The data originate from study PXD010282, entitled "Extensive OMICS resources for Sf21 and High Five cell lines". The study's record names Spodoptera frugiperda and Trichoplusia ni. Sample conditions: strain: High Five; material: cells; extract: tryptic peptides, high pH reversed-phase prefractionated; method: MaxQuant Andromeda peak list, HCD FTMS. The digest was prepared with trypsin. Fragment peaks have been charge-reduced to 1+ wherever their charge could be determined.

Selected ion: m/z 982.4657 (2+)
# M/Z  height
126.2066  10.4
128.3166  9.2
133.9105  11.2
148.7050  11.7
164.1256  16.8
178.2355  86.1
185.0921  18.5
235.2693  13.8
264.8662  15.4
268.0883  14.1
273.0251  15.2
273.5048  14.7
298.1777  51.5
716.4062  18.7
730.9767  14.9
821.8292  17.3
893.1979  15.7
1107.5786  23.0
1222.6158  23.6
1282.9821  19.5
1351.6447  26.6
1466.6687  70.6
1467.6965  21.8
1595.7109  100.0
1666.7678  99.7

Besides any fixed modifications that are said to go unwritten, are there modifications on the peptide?
No reportable modification.

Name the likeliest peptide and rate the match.
SPLAEDEDEYVNQSVIR (very strong)

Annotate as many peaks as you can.
y6 716.4062; y9 1107.5786; y10 1222.6158; y11 1351.6447; y12 1466.6687; y13 1595.7109; y14 1666.7678; b2 185.0921; b3 298.1777

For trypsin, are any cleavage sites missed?
The peptide contains none.

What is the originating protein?
RNA/RNP complex-1-interacting phosphatase (LOC113498349, A0A7E5W0T2, Trichoplusia ni), residues 197 to 213.